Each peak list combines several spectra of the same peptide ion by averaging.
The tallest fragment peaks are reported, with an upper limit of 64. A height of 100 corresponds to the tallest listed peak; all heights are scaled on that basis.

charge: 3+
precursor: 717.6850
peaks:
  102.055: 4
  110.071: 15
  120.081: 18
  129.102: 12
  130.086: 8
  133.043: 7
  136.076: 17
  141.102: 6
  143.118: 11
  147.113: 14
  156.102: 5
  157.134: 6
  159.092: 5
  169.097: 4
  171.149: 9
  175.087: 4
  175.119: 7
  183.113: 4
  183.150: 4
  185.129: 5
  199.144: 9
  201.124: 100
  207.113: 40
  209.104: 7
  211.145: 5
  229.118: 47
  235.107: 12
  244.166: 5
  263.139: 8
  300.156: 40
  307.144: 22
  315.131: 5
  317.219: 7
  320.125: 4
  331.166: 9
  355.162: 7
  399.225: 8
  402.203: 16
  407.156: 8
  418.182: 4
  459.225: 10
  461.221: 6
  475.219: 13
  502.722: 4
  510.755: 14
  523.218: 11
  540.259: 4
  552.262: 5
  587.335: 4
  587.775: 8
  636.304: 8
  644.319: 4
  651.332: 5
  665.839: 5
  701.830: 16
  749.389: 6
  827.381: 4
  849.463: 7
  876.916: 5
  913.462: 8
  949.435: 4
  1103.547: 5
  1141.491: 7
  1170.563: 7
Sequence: DIAVVVAENVPAADILSEC[+57.0215]K with a potassium ion in place of a proton (+37.956 Da); the site is not settled [99%]
From protein: Phenylalanine--tRNA ligase beta subunit (pheT, P07395) | Protein's organism: Escherichia coli
Peak labels: 201.12 a2+ | 229.12 b2+ | 300.16 b3+ | 307.14 y2+ | 147.11 y1+ | 129.10 y1-H2O+ | 523.22 y4+ | 459.23 y8-H2O++ | 199.14 internal VV | 171.15 internal VV-CO | 636.30 y5+ | 399.23 b4+ | 130.09 y1-NH3+ | 355.16 internal PAAD | 133.04 imm C(cam) | 141.10 internal PA-CO | 749.39 y6+ | 157.13 internal IA-CO | 1103.55 y10+ | 185.13 internal IA | 876.92 y16++ | 827.38 y15++ | 169.10 internal PA | 949.44 b9+ | 102.06 imm E | 418.18 y3-H2O+

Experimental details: Source organism: Escherichia coli. Fragmentation | HCD.